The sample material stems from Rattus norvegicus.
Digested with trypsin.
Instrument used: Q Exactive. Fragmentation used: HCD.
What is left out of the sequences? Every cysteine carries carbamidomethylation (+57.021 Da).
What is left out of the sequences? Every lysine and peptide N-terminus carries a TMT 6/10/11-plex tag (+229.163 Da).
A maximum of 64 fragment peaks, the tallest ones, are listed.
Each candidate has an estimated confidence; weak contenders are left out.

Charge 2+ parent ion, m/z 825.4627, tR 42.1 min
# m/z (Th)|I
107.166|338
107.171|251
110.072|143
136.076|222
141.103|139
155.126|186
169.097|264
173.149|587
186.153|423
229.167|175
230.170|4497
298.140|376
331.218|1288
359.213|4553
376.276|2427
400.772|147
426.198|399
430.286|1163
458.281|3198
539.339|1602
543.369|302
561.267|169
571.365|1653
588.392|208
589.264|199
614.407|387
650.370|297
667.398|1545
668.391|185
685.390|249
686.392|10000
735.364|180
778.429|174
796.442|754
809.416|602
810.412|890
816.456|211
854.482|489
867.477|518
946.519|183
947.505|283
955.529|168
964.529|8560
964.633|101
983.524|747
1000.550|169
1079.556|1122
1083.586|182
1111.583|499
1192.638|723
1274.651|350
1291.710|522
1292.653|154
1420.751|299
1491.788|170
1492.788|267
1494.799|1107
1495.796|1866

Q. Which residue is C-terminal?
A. Lysine (K)

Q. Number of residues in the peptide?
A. 10 residues.

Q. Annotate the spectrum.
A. 376.276 -> y1 +K, 539.339 -> y2 +Y, 667.398 -> y3 +Q, 796.442 -> y4 +E, 867.477 -> y5 +A, 964.529 -> y6 +P, 1079.556 -> y7 +D, 1192.638 -> y8 +L, 1291.710 -> y9 +V, 359.213 -> b1 +E, 458.281 -> b2 +V, 571.365 -> b3 +L, 686.392 -> b4 +D, 854.482 -> b6 +PA, 983.524 -> b7 +E, 1111.583 -> b8 +Q, 1274.651 -> b9 +Y, 650.370 -> y3-NH3, 778.429 -> y4-H2O, 946.519 -> y6-H2O, 947.505 -> y6-NH3, 331.218 -> a1, 430.286 -> a2, 543.369 -> a3, 955.529 -> a7, 1083.586 -> a8, 816.456 -> precursor-H2O++, 141.103 -> internal-PA-CO, 169.097 -> internal-PA, 298.140 -> internal-PAE, 426.198 -> internal-PAEQ, 589.264 -> internal-PAEQY, 136.076 -> imm(Y), 230.170 -> whole tag

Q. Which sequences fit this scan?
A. EVLDPAEQYK
Probability correct: 0.99

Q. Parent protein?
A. Caspase-6 (Casp6, O35397), residues 12 to 21.

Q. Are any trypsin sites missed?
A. No.